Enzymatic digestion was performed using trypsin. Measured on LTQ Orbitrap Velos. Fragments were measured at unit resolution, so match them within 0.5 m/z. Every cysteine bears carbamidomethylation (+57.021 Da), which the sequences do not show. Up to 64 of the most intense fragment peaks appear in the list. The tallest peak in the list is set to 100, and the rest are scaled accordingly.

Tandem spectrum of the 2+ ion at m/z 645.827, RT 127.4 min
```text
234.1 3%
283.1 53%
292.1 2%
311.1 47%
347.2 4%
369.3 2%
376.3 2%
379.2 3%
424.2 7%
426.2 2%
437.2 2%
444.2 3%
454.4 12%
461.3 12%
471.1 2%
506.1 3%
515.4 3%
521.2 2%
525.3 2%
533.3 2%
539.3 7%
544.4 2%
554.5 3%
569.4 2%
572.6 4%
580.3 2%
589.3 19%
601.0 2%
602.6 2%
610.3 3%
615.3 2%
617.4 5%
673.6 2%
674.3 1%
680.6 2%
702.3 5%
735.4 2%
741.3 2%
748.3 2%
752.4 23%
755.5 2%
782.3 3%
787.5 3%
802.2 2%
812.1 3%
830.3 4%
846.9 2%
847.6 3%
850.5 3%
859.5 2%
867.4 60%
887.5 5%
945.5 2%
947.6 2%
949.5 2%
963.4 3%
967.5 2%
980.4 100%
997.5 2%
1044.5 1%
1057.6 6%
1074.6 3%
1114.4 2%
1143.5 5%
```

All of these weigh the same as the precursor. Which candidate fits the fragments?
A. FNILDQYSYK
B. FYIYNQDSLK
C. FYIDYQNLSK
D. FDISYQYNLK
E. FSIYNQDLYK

C.

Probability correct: 99%
Peaks accounted for: 234.1 -> y2 | 283.1 -> a2 | 311.1 -> b2 | 347.2 -> y3 | 424.2 -> b3 | 444.2 -> y4-NH3 | 461.3 -> y4 | 539.3 -> b4 | 589.3 -> y5 | 702.3 -> b5 | 735.4 -> y6-NH3 | 752.4 -> y6 | 830.3 -> b6 | 850.5 -> y7-NH3 | 867.4 -> y7 | 963.4 -> y8-NH3 | 980.4 -> y8 | 1057.6 -> b8 | 1143.5 -> y9